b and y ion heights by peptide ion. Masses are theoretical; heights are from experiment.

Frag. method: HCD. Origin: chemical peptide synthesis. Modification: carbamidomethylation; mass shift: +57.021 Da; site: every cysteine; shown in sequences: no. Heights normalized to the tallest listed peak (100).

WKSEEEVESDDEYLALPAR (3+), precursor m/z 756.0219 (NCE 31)
527.330 100 y5
640.414 56 y6
343.209 50 y3
456.293 38 y4
803.477 28 y7
888.410 12 b7
175.119 10 y1
789.341 9 b6
1463.581 9 b12
932.520 7 y8
1017.452 6 b8
1047.547 6 y9
667.773 5 b11^2
315.182 4 b2
660.299 4 b5
1162.574 4 y10
1249.606 4 y11
1334.538 4 b11
732.294 2 b12^2
1378.649 2 y12
1626.644 2 b13
228.650 1 y4^2
531.256 1 b4

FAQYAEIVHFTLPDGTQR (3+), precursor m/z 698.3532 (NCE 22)
873.944 100 y15^2
673.326 70 y6
792.412 62 y14^2
937.973 51 y16^2
337.167 49 y6^2
347.171 46 b3
219.113 42 b2
756.894 25 y13^2
692.373 23 y12^2
973.492 17 y17^2
654.325 14 b11^2
586.296 13 y10^2
510.235 11 b4
710.867 11 b12^2
461.247 8 y4
635.831 8 y11^2
786.410 8 y7
581.272 7 b5
887.458 7 y8
393.709 4 y7^2
530.267 4 b9^2
1034.526 4 y9
1420.726 4 b12
576.274 3 y5
603.801 3 b10^2
710.314 3 b6
823.398 3 b7
922.467 3 b8
1171.585 3 y10
1307.642 3 b11

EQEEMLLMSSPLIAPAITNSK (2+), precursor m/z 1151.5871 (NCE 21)
1124.667 100 y11
730.409 87 y7
801.446 86 y8
1298.731 60 y13
1429.772 47 y14
873.402 43 b7
1211.699 43 y12
1004.443 42 b8
449.235 30 y4
760.318 27 b6
1542.856 23 y15
1091.475 22 b9
1501.728 18 b13
1572.765 17 b14
1178.507 14 b10
914.531 11 y9
647.234 9 b5
348.188 8 y3
1655.940 7 y16
562.320 6 y5
1388.644 5 b12
234.145 4 y2
1853.939 4 b17
387.151 3 b3
516.194 3 b4
1786.981 3 y17
258.108 2 b2
633.357 2 y6
1023.036 2 y19^2
1027.615 2 y10
1740.855 1 b16
1954.986 1 b18

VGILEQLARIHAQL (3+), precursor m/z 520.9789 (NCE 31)
731.430 100 y13^2
646.378 79 y11^2
589.836 40 y10^2
702.920 28 y12^2
157.097 13 b2
270.181 11 b3
525.314 10 y9^2
260.160 9 y2
808.479 9 y7
331.198 8 y3
1049.621 6 y9
468.257 5 y4
921.563 5 y8
737.442 4 y6
132.102 3 y1
651.388 3 b12^2

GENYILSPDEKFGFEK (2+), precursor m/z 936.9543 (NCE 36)
301.114 100 b3
627.314 61 y5
1096.531 57 y9
464.178 51 b4
1183.563 45 y10
187.071 41 b2
1296.647 34 y11
884.451 30 y7
480.245 28 y4
755.409 26 y6
577.262 14 b5
999.478 9 y8
1409.731 9 y12
147.113 8 y1
276.155 8 y2
423.224 7 y3
548.769 7 y9^2
592.285 4 y10^2
690.346 3 b6
874.430 3 b8

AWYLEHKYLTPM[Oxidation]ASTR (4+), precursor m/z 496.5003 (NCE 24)
575.959 100 y14^3
569.945 61 b14^3
434.236 53 y4
258.124 47 b2
339.666 44 y6^2
363.199 22 y3
637.986 22 y15^3
653.335 17 b10^2
468.243 16 b11^3
678.324 15 y6
517.255 11 b12^3
581.271 9 y5
521.605 7 y13^3
725.361 7 y12^2
276.167 3 y2
390.189 3 y7^2
483.910 3 y12^3
592.311 3 y10^2
602.811 3 b9^2
660.840 3 y11^2
775.379 3 b12^2
421.187 2 b3
701.861 2 b11^2
779.372 2 y7
175.119 1 y1
464.737 1 b7^2
540.934 1 b13^3
663.314 1 b5

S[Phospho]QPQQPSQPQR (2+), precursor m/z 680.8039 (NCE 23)
533.275 100 y9^2
712.374 55 y6
400.230 21 y3
649.234 18 b5
1065.544 12 y9
840.432 10 y7
961.378 6 b8
968.491 6 y8
296.064 4 b2
521.176 3 b4
175.119 2 y1
528.289 2 y4
1186.489 2 b10
615.321 1 y5

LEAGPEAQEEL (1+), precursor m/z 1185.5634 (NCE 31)
815.378 100 y7
668.325 75 b7
597.288 69 b6
796.384 60 b8
872.400 56 y8
925.426 53 b9
243.134 45 b2
943.437 40 y9
518.246 33 y4
1054.469 31 b10
468.245 25 b5
371.193 22 b4
589.283 16 y5
261.145 13 y2
314.171 13 b3
132.102 9 y1

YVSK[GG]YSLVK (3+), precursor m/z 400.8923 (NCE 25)
469.769 100 y7^2
609.361 98 y5
446.297 52 y4
147.113 47 y1
263.139 47 b2
246.181 28 y2
519.303 18 y8^2
359.265 16 y3
426.253 11 y6^2
938.531 10 y7
851.499 6 y6
350.171 4 b3
592.309 3 b4
223.652 2 y4^2
296.658 2 b4^2
305.184 2 y5^2
842.404 1 b6

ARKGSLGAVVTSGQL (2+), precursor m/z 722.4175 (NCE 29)
939.573 100 b10
656.870 76 b14^2
840.505 65 b9
1184.675 43 b13
1040.621 38 b11
505.262 32 y5
420.756 29 b9^2
470.290 24 b10^2
741.437 24 b8
260.160 22 y2
564.330 20 b12^2
520.814 19 b11^2
1127.653 18 b12
604.330 17 y6
317.182 16 y3
404.214 15 y4
592.841 15 b13^2
613.378 12 b6
670.399 8 b7
371.222 6 b8^2
228.146 5 b2
356.240 5 b3
500.294 5 b5
1312.733 5 b14
703.398 3 y7
132.102 2 y1
831.457 2 y9
1216.690 2 y13
413.262 1 b4

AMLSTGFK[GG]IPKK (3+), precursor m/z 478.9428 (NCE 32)
372.261 100 y3
560.330 86 y9^2
931.572 58 y7
203.085 50 b2
516.814 50 y8^2
616.872 43 y10^2
727.482 36 y5
485.345 32 y4
1032.620 31 y8
466.290 28 y7^2
1119.652 27 y9
874.551 21 y6
147.113 20 y1
275.208 17 y2
437.779 12 y6^2
682.392 6 y11^2
316.169 3 b3
364.245 3 y5^2